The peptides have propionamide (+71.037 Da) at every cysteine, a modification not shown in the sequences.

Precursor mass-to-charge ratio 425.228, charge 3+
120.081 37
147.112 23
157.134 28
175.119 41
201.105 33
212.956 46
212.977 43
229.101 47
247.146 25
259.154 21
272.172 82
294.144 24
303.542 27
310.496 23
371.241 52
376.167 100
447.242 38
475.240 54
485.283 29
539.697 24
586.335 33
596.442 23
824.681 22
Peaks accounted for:
immonium F	120.081
y1	175.119
a2	201.105
b2	229.101
internal FV	247.146
y2	272.172
y3	371.241
b3	376.167
a4	447.242
b4	475.240
y4	485.283
y5	586.335
Plausible peptides:
* PMFVVNTNVPR [firm, 99%]
Formula: C57H92N16O15S; Monoisotopic mass: 1272.6649 Da; Explained intensity: 65%; Backbone bonds with an ion: 8 of 10; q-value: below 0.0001; Residues the ladder does not order: P1-M2, V5-N6

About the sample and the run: Species: Bos taurus. Sample details: strain: German Holstein; material: kidney cortex and medulla; medium: total mixed ration, 15% crude protein. Digestion enzyme: trypsin. Spectrometer: Q Exactive HF.